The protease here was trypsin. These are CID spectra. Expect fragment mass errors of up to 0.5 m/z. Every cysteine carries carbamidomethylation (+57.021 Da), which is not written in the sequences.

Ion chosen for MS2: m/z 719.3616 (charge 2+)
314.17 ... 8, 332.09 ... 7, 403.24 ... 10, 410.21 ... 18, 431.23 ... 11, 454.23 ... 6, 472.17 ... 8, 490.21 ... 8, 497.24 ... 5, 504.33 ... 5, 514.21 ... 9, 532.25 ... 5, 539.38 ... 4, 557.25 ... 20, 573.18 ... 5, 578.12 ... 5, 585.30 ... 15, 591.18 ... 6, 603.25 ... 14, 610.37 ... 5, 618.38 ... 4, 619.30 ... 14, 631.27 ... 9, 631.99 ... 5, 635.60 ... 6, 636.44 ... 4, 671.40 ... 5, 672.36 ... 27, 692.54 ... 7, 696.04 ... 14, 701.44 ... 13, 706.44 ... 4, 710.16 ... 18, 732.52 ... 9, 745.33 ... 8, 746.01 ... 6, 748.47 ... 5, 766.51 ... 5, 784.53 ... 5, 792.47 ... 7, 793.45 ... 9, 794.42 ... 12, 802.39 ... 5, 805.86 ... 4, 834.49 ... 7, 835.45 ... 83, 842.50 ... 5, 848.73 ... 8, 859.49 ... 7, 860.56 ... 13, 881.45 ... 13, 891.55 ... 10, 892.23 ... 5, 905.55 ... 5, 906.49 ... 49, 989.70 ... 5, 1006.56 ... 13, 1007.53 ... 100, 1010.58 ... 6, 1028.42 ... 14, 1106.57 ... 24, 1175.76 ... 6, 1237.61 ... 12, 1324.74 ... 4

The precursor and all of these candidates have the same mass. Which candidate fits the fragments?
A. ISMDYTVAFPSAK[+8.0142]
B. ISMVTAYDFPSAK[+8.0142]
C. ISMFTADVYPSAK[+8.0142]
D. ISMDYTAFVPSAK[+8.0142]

The answer is B.

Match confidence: very strong
Peak labels: 410.21 y4, 557.25 y5, 672.36 y6, 835.45 y7, 906.49 y8, 1007.53 y9, 1106.57 y10, 1237.61 y11, 619.30 y11^2, 1324.74 y12, 332.09 b3, 431.23 b4, 532.25 b5, 603.25 b6, 766.51 b7, 881.45 b8, 1028.42 b9, 539.38 y5-H2O, 314.17 b3-H2O, 514.21 b5-H2O, 585.30 b6-H2O, 748.47 b7-H2O, 1010.58 b9-H2O, 403.24 a4